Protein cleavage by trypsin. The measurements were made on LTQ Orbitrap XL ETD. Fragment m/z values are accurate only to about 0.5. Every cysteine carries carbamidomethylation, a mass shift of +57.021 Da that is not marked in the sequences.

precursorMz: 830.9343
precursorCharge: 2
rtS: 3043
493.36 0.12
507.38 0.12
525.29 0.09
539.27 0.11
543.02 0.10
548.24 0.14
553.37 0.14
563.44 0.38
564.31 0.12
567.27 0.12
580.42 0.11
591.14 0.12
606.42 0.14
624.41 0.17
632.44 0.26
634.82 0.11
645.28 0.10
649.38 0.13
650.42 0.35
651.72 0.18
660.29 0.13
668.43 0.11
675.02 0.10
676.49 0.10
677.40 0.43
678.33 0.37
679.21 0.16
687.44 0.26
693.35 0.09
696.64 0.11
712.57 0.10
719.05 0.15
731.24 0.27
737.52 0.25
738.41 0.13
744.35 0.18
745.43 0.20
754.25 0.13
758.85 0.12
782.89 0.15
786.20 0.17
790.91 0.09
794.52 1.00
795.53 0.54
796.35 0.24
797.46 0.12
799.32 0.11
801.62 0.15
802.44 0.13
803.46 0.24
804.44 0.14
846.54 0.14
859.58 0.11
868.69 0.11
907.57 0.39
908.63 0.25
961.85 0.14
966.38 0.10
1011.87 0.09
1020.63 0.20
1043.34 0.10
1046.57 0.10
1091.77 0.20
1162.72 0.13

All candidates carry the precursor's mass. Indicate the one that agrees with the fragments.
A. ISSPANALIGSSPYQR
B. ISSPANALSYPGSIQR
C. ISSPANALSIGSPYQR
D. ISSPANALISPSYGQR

A fits best.

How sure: almost certain, 99%
Peaks accounted for:
553.37: b6-NH3
563.44: y4
564.31: y4 13C
624.41: b7-NH3
632.44: y5-H2O
650.42: y5
687.44: y13²⁺
737.52: y6
738.41: y6 13C
794.52: y7
795.53: y7 13C
907.57: y8
908.63: y8 13C
1020.63: y9
1091.77: y10